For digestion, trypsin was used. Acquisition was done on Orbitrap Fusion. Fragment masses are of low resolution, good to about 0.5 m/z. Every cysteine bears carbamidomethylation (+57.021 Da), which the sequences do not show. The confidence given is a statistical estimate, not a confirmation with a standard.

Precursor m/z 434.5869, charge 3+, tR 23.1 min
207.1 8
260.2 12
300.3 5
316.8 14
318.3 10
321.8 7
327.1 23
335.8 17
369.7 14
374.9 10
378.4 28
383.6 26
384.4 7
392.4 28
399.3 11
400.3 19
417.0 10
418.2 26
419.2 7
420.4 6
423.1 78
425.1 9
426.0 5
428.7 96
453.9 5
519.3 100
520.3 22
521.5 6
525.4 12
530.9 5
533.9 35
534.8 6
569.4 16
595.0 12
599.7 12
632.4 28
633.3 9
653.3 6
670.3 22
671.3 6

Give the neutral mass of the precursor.
1300.739 Da; that is (m/z − 1.00728) times 3.

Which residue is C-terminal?
Lysine, written K.

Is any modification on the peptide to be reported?
Negative.

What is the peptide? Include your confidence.
LKNENALTGTLK
Match probability: 99%

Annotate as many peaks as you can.
260.2 -> y2; 300.3 -> b5^2+; 316.8 -> y6^2+; 335.8 -> b6^2+; 392.4 -> b7^2+; 400.3 -> y4-H2O or y8-H2O^2+; 418.2 -> y4; 419.2 -> y4 isotope; 428.7 -> precursor-H2O^3+; 519.3 -> y5; 520.3 -> y5 isotope; 530.9 -> y10^2+; 569.4 -> b11-H2O^2+; 595.0 -> y11^2+; 632.4 -> y6; 633.3 -> y6 isotope; 653.3 -> b6-NH3; 670.3 -> b6; 671.3 -> b6 isotope

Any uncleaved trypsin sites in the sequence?
Yes; the enzyme missed 1, after K2.

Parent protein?
LemA family protein (B2M23_00395, A0AAC9QQY3), residues 88 to 99; number of other genes with the same peptide: 1.